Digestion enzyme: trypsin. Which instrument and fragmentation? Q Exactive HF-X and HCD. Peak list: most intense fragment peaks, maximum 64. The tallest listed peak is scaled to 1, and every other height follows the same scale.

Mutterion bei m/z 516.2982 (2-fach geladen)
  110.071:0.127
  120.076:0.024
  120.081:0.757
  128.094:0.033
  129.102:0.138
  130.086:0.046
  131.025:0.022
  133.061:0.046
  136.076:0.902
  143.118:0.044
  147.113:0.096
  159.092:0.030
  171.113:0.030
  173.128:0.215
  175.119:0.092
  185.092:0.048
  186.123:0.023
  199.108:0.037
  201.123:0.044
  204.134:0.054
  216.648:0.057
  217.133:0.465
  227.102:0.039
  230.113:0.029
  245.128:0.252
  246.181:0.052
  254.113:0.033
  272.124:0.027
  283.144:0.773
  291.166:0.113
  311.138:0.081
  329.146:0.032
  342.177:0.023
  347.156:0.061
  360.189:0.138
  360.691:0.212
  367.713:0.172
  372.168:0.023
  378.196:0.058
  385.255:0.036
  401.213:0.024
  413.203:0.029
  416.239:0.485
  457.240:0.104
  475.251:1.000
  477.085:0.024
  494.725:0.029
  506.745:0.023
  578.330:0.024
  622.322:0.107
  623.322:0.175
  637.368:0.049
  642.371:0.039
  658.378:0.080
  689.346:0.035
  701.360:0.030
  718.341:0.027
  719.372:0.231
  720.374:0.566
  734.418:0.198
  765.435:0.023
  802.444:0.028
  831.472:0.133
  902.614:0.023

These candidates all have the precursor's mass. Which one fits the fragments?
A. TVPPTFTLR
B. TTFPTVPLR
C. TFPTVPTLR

It's A: TVPPTFTLR.

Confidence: 98%
What each peak is:
  175.12 y1
  637.37 y5
  734.42 y6
  367.71 y6(2+)
  831.47 y7
  416.24 y7(2+)
  201.12 b2
  173.13 a2
  120.08 imm F
Probably co-isolated: FYPFPSSGK (2+), giving y1 147.11, y2 204.13, y3 291.17, b2 311.14, y4 378.20, y5 475.25, y6 622.32, y7 719.37